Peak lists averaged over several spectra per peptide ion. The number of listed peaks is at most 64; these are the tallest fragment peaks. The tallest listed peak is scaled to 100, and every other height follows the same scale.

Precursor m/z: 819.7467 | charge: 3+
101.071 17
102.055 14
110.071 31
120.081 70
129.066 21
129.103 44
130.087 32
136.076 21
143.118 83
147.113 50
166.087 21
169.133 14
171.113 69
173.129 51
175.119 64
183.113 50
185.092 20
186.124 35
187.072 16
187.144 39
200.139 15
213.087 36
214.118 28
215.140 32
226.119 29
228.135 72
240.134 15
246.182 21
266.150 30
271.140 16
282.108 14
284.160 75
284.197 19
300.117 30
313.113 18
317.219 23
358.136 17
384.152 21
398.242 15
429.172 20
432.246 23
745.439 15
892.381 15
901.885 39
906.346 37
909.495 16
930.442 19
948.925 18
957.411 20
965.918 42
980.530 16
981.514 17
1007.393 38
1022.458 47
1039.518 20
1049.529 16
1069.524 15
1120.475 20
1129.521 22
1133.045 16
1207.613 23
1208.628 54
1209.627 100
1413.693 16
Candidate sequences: {"GILNVTPDSFSDGGTHNSLLDAVK": 0.45, "GILNVTPDSFSDGGTHNSLIDAVK": 0.45}
Labelled peaks for the first candidate: 110.071 imm H, 120.081 imm F, 129.103 y1-H2O, 130.087 y1-NH3, 143.118 a2, 147.113 y1, 171.113 b2, 246.182 y2, 282.108 internal PDS-H2O, 284.197 b3, 300.117 internal PDS, 317.219 y3, 398.242 b4, 432.246 y4, 745.439 y7, 930.442 y18 2+, 1413.693 y14

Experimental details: Origin (species): Escherichia coli. Fragmentation by HCD.